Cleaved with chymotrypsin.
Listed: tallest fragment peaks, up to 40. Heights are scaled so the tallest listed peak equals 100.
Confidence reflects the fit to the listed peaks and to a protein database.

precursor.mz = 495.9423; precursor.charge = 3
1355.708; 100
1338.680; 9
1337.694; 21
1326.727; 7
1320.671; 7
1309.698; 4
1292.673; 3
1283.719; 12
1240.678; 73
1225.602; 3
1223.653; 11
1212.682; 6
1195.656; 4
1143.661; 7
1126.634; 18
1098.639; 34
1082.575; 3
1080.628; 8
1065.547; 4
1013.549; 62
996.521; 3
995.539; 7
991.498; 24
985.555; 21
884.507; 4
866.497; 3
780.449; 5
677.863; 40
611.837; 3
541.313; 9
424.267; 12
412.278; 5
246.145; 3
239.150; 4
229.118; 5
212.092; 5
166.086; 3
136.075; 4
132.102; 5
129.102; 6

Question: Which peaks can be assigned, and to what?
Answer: 132.102 (y1+) | 246.145 (y2+) | 412.278 (b3+) | 884.507 (b7+) | 1013.549 (b8+) | 1126.634 (b9+) | 1240.678 (b10+) | 677.863 (b11++) | 229.118 (y2-NH3+) | 239.150 (b2-NH3+) | 780.449 (b6-NH3+) | 866.497 (b7-H2O+) | 995.539 (b8-H2O+) | 996.521 (b8-NH3+) | 1223.653 (b10-NH3+) | 611.837 (b10-H2O++) | 1337.694 (b11-NH3+) | 985.555 (a8+) | 1098.639 (a9+) | 1212.682 (a10+)

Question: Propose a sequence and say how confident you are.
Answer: VRREKQSEINNL, probability 99%

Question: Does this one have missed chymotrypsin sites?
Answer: No missed cleavages.